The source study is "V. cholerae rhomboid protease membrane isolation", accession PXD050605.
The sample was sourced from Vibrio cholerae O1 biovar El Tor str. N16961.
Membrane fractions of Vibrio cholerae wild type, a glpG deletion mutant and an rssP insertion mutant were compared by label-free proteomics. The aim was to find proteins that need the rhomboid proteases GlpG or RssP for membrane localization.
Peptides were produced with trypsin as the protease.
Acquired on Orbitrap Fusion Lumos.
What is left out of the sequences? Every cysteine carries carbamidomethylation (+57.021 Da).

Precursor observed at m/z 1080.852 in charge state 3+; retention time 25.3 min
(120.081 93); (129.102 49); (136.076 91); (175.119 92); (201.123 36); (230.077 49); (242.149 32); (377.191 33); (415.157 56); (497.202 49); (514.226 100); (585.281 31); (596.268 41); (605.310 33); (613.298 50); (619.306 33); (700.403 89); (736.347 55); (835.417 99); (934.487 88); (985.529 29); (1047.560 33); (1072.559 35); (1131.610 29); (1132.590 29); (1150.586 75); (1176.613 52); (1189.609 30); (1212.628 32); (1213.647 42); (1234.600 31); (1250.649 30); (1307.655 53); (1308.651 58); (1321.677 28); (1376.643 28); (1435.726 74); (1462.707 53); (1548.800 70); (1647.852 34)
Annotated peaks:
- y1, 175.119
- y3, 377.191
- y5, 605.310
- y6, 736.347
- y7, 835.417
- y8, 934.487
- y9, 1047.560
- y10, 1176.613
- y11, 1307.655
- b6, 619.306
- b13, 1376.643
- imm F, 120.081
- y11 13C, 1308.651
Top candidate: GSDVFIIQSTCAPTNDNLMELVVMIDAMR [good]
Modifications: only the fixed ones
Formula: C137H226N36O46S4
Intensity explained: 37%
Protein's organism: Vibrio cholerae
Probable co-eluting peptide: DNANVVIDAVCFVQVIDAAK (2+), giving b2 230.077, b4 415.157, b5 514.226, b6 613.298, y10 1150.586, y13 1435.726, y14 1548.800